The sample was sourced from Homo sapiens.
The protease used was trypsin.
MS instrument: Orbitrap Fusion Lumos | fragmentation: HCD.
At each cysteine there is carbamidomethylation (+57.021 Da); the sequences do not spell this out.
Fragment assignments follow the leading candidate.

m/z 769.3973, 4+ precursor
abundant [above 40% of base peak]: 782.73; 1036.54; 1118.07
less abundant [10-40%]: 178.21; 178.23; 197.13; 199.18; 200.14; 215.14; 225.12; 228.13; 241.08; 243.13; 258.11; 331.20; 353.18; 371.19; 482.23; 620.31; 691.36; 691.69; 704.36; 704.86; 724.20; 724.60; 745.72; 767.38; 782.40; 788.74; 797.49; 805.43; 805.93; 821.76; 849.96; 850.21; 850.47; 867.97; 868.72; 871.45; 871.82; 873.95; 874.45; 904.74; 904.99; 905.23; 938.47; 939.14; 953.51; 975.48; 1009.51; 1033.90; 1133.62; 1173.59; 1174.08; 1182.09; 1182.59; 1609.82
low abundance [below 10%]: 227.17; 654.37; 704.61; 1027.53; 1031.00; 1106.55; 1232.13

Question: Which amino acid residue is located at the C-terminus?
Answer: K, that is, lysine.

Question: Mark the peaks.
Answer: y3 +PSK 331.20, y6 +GMT 620.31, y7 +F 767.38, y8 +K(gg) 1009.51, y13 1609.82, y13^2+ 805.43, y14^2+ +H 873.95, y15^2+ +E 938.47, y17^2+ +PV 1036.54, y17^3+ 691.36, y18^2+ +Y 1118.07, y18^3+ 745.72, y19^2+ +Q 1182.09, b2 +EL 243.13, b3 +Q 371.19, y17-H2O^2+ 1027.53, y19-NH3^2+ 1173.59, b2-H2O 225.12, b3-H2O 353.18, b4-H2O 482.23, b10-NH3 1182.59, a2 215.14, internal-PV 197.13, internal-VQ-CO 200.14, internal-VQ 228.13, internal-QE 258.11, y17^3+ isotope 691.69, y13^2+ isotope 805.93, y14^2+ isotope 874.45, y19-NH3^2+ isotope 1174.08

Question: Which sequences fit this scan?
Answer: ELQELVQYPVEHPDKFLK(gg)FGMTPSK, good

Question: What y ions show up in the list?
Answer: y3, y6, y7, y8, y13, y14, y15, y17, y18 and y19.

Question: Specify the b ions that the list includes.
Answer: b2 and b3.

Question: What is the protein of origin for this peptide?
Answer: Transitional endoplasmic reticulum ATPase (VCP, P55072), residues 488 to 512.

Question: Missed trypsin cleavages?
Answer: After K15; 1 in total.